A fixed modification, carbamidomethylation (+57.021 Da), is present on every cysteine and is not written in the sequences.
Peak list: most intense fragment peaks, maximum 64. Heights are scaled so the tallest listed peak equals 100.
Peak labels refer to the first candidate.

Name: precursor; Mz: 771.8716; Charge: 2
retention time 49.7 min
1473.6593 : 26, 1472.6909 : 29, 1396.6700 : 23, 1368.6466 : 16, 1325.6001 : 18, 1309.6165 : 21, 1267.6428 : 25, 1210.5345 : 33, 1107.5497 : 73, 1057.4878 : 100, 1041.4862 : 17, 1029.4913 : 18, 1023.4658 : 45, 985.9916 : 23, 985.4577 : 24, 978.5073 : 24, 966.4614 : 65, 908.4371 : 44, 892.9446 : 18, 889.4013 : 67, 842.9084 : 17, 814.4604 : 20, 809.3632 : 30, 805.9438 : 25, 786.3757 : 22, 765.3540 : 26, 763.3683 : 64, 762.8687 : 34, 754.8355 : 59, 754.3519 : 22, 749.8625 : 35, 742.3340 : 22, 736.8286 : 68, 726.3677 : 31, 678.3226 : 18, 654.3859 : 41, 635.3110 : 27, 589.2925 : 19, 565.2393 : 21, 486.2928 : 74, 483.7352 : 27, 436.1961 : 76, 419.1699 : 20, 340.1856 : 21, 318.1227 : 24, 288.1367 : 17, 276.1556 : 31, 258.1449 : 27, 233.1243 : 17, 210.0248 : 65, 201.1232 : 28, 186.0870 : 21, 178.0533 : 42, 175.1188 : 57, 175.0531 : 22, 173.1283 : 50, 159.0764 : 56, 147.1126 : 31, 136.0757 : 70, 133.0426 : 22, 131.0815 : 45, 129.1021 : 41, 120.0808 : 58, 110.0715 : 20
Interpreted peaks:
175.1188: y1+
436.1961: y3+
565.2393: y4+
678.3226: y5+
809.3632: y6+
908.4371: y7+
1023.4658: y8+
201.1232: b2+
635.3110: b5+
978.5073: b8+
1107.5497: b9+
318.1227: y2-NH3+
419.1699: y3-NH3+
1325.6001: y10-NH3+
173.1283: a2+
762.8687: parent-H2O++
133.0426: immonium C(cam)
136.0757: immonium Y
Proposed sequence: SLYRDVMLETCR (confidence 99%)
Mods: only the fixed ones | Molecular formula: C64H107N19O21S2 | Mass error: -2.8 ppm | Matched intensity: 30% | Source protein: Zinc finger protein 77 (ZNF77, Q15935) | Residues: 27-38 | Species: Homo sapiens | Observed mass: 1541.729 Da

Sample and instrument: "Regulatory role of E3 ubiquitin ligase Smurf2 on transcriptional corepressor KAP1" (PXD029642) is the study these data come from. The material is from Homo sapiens. Digestion was done with trypsin. Acquisition: HCD on Q Exactive.